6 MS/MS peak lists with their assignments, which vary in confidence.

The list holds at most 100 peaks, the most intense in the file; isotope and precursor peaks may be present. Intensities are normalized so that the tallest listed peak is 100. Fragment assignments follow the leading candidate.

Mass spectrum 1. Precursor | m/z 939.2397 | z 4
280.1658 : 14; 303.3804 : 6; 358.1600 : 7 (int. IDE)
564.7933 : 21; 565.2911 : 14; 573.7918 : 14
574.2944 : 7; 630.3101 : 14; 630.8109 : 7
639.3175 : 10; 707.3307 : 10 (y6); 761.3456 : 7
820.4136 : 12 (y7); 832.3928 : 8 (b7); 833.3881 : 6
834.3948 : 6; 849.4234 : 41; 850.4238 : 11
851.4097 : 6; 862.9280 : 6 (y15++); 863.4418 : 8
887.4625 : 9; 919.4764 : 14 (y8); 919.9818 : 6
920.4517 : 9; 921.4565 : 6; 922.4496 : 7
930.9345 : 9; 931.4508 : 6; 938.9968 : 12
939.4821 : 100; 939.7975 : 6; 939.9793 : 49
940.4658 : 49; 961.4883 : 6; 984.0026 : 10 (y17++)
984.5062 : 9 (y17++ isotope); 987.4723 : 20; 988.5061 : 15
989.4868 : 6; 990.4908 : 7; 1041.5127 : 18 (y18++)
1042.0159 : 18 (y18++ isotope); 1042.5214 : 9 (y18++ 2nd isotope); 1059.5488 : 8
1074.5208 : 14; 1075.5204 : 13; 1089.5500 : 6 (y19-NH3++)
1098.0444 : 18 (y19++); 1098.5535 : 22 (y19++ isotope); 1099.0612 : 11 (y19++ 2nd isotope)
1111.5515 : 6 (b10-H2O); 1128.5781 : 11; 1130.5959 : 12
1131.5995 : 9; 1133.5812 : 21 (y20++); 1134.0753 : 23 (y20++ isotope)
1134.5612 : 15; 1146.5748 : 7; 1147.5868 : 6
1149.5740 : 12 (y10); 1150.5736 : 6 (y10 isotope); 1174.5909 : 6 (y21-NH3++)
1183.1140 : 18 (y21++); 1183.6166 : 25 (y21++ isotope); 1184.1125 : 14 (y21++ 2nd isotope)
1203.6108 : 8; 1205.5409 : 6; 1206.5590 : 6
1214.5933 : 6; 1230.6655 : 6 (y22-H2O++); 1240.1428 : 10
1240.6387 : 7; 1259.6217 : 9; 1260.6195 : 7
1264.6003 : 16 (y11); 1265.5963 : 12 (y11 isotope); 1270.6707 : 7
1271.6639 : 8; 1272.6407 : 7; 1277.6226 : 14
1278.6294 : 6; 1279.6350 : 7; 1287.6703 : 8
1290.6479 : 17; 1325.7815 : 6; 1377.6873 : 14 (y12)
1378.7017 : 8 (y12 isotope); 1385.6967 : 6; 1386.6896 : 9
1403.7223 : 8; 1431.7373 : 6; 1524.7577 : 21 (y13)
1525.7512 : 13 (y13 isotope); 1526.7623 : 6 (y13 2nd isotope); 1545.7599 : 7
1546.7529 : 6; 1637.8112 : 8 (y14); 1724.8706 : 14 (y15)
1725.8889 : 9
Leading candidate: [-17.0265]-QIHNQDLPLSM[+15.9949]IVAIDEISLFLDTEVLSSDDRK
Confidence in the match: probable
Elemental formula: C164H265N41O57S; Precursor error: +12.7 ppm; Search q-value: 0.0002; Order not shown by the fragments: Q1-L7, P8-I12, E17-I18, T24-E25, S28-K33

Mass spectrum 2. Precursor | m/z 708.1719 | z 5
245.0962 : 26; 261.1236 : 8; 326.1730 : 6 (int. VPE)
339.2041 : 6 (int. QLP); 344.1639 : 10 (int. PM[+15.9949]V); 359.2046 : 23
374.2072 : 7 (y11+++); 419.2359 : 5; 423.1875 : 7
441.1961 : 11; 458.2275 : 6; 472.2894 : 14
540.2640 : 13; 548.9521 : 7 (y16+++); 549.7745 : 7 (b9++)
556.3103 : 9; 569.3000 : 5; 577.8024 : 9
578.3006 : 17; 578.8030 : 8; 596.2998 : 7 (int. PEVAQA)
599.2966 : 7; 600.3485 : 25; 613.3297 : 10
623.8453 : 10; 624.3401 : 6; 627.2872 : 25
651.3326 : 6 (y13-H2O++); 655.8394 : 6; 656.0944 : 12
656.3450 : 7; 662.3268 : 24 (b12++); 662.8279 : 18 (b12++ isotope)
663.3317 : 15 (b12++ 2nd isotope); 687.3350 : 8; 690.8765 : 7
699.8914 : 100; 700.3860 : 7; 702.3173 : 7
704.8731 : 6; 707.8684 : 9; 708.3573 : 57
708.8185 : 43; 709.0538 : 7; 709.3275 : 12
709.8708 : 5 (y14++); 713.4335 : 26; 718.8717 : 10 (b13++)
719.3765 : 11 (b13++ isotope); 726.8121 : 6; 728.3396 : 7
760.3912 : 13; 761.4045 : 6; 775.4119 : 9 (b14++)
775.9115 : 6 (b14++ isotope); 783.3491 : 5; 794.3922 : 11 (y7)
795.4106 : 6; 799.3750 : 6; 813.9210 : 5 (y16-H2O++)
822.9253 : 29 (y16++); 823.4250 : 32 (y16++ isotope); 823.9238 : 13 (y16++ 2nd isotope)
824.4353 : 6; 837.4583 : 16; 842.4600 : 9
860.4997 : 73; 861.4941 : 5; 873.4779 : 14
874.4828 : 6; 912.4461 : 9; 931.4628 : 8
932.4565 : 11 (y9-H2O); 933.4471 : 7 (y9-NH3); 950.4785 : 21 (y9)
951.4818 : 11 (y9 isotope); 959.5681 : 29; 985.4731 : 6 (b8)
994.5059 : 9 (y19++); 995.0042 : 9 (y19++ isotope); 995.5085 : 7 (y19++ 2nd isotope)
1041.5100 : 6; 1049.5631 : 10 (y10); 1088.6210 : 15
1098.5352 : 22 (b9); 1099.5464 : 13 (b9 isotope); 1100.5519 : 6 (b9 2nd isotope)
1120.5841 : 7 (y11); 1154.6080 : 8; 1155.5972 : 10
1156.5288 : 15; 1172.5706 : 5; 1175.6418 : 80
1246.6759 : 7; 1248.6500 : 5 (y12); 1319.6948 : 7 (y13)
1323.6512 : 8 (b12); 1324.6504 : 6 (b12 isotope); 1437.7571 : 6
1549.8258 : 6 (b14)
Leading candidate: MPYLSHQQLPAGILPM[+15.9949]VPEVAQAVGVSQGHHTK
Confidence in the match: probable
Elemental formula: C157H250N44O45S2; Precursor error: +4.6 ppm; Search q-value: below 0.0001; Order not shown by the fragments: M1-Q8, P10-G12, P15-V17, P18-E19, G25-V26, S27-K33

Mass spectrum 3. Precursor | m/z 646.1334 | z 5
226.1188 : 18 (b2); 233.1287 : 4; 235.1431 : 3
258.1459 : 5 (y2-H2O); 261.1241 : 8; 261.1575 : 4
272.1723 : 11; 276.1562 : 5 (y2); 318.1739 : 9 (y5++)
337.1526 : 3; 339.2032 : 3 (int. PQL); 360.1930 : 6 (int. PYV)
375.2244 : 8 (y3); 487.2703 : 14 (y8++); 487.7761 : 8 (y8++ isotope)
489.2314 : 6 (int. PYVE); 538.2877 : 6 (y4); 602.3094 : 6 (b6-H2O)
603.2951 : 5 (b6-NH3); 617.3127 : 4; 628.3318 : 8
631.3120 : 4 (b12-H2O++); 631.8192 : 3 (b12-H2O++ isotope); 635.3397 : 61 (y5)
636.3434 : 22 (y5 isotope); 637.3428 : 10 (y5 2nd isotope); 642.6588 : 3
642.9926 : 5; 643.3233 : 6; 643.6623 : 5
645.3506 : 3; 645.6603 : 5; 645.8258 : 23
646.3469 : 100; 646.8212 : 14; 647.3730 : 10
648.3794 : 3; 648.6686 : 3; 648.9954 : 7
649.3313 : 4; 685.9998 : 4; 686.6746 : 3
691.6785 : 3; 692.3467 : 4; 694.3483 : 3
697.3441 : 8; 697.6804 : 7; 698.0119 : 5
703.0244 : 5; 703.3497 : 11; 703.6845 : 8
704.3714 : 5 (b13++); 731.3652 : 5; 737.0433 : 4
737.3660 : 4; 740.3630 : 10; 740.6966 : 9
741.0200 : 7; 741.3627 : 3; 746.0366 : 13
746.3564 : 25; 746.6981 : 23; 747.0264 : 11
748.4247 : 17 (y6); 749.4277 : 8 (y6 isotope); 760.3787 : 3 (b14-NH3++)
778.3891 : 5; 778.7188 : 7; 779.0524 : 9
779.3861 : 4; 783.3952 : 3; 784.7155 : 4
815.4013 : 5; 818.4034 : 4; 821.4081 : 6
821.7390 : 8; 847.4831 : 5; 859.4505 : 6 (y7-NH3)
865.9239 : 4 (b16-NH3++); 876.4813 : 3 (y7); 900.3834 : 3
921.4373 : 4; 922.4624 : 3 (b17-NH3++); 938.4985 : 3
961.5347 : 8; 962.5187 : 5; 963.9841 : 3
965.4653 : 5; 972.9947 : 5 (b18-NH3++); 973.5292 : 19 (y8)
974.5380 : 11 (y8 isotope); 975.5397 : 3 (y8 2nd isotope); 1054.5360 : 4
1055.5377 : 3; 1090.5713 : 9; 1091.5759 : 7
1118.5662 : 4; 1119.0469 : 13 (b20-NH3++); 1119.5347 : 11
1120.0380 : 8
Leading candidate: QPAVSHPGHRPDKEPNLTYEPQLPYVEK
Confidence in the match: probable
Elemental formula: C145H220N40O44; Precursor error: +3.1 ppm; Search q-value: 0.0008; Order not shown by the fragments: Q1-P2, A3-K13, E14-E20, E27-K28

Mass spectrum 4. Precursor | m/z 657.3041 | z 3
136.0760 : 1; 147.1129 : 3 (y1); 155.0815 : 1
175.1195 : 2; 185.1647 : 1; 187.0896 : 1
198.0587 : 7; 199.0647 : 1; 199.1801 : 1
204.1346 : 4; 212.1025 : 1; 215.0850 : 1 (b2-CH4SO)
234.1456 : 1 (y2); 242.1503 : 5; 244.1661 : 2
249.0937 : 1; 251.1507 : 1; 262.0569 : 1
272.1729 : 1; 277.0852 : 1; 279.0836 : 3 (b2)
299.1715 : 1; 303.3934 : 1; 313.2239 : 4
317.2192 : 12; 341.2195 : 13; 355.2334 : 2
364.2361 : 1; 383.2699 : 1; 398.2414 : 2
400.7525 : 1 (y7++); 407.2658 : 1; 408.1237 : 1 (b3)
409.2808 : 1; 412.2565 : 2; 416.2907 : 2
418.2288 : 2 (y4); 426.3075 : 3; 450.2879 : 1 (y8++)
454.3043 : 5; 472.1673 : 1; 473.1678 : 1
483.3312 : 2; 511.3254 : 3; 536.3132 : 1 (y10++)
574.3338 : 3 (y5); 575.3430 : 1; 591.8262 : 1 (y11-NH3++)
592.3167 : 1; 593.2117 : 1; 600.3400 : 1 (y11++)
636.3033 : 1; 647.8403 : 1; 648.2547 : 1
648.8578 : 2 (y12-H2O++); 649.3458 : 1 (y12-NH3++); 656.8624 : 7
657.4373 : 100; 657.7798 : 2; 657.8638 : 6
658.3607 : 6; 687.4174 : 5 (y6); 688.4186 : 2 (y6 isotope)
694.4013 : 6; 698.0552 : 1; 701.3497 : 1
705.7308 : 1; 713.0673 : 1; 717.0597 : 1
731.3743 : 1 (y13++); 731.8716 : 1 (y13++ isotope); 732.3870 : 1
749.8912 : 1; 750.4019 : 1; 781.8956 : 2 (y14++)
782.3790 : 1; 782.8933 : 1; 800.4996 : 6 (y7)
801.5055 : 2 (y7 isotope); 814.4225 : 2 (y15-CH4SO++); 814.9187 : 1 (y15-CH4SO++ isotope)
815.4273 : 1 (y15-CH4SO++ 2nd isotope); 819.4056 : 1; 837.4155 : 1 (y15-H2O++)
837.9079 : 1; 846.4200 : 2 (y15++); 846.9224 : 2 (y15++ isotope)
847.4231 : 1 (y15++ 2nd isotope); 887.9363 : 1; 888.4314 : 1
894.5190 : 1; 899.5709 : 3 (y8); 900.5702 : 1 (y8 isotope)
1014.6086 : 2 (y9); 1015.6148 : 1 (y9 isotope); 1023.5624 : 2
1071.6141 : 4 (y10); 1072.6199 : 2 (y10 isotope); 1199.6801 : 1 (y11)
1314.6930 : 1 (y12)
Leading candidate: MM[+15.9949]ETM[+15.9949]DQGDVIIRPSSK
Confidence in the match: likely
Alternatives: M[+15.9949]METM[+15.9949]DQGDVIIRPSSK, unlikely
The peaks do not settle the modification site.

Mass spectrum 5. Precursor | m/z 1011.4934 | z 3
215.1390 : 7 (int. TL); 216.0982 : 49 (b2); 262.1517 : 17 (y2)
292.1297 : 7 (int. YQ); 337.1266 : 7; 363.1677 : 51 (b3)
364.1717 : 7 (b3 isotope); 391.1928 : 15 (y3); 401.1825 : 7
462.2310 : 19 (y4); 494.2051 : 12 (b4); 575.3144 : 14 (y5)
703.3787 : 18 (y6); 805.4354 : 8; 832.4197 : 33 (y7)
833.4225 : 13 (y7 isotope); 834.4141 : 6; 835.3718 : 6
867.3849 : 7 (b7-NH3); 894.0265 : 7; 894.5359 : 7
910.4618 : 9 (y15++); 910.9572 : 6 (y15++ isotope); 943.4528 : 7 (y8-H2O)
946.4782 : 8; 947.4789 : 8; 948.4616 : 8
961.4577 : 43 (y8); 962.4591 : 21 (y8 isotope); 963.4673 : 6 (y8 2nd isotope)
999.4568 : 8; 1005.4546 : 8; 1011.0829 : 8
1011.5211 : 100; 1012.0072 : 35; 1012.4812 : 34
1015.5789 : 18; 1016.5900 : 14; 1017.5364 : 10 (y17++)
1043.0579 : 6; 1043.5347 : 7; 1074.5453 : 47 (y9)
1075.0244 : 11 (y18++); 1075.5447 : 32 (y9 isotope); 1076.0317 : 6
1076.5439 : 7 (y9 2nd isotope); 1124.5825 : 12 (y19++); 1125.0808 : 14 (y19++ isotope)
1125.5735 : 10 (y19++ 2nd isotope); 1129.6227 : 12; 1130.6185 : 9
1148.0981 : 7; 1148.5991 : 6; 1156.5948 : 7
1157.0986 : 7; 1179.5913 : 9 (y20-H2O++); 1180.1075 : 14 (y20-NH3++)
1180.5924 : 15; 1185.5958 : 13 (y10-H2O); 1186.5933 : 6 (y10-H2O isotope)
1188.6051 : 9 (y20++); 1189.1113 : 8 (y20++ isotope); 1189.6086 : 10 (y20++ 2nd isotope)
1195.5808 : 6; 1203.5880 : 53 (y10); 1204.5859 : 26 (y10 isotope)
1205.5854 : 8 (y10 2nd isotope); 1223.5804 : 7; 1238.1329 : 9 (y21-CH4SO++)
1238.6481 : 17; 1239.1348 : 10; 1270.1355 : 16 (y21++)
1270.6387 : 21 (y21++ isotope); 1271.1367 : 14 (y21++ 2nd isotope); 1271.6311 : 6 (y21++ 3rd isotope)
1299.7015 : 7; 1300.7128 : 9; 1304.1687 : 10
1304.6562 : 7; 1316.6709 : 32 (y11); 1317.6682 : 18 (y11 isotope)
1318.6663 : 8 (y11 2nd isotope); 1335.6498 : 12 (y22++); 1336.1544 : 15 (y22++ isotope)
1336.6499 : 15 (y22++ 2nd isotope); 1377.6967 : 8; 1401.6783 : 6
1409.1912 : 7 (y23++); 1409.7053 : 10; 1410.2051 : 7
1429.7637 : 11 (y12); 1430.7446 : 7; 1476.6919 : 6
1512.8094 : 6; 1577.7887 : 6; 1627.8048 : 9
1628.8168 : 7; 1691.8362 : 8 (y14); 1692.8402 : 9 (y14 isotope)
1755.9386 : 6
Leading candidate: TNFMYQVDTLKDM[+15.9949]LLELEEQLAESR
Confidence in the match: confident
Elemental formula: C131H210N32O46S2; Precursor error: +2.2 ppm; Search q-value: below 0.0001; Order not shown by the fragments: T1-N2, T9-L10, D12-M13, S24-R25

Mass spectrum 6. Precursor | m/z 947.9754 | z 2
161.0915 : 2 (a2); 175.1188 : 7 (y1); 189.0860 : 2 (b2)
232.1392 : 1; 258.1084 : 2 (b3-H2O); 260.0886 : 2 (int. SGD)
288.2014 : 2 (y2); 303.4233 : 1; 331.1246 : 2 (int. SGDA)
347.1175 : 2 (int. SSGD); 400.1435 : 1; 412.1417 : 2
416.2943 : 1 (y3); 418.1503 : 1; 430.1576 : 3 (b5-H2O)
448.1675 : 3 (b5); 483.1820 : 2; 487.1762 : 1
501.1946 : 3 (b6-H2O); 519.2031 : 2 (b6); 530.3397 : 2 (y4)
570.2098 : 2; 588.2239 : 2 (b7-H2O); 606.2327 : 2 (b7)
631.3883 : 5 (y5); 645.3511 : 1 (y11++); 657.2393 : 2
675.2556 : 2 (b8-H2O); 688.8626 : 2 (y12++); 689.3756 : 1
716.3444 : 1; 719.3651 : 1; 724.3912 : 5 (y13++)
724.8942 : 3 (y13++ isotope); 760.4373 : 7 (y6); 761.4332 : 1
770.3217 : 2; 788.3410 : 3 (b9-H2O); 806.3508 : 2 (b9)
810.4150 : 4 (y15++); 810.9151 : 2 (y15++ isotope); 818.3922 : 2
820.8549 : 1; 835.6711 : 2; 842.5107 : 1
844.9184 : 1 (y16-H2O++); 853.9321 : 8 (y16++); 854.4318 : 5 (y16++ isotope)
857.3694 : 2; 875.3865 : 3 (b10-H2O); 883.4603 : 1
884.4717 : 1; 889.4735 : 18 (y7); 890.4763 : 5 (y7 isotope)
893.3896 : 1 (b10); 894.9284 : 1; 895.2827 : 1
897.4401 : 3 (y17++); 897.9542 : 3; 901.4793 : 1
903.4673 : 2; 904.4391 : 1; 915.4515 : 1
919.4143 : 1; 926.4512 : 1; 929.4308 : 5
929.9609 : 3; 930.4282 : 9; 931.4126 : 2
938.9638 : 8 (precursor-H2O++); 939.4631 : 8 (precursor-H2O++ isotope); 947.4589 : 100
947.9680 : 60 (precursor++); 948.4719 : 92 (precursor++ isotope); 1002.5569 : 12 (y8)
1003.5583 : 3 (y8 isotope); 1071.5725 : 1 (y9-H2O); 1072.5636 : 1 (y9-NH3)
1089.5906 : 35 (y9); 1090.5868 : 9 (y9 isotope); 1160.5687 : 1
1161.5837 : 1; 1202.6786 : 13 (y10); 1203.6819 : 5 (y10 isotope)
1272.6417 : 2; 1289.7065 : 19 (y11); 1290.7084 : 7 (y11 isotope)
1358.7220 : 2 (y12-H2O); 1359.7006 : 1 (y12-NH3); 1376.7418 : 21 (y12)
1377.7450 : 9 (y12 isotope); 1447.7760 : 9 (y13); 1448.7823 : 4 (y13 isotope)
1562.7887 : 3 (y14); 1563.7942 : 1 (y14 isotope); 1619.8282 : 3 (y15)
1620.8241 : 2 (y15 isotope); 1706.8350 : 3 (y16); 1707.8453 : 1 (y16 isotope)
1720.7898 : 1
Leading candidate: TSSGDASSLSIEETNKLR
Confidence in the match: confident
Elemental formula: C76H131N23O33; Precursor error: +4.4 ppm; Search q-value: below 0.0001; Order not shown by the fragments: none

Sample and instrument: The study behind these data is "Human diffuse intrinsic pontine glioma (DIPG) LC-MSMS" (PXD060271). This sample is of Homo sapiens origin. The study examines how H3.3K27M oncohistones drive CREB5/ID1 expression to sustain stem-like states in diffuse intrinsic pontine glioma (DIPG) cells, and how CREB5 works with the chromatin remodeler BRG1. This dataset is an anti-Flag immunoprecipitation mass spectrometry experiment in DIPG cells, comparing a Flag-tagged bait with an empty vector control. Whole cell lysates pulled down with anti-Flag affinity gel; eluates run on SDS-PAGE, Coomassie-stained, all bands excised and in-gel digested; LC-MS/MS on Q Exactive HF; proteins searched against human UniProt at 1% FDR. enzyme=trypsin. Fragmentation by HCD; spectra measured on Q Exactive HF.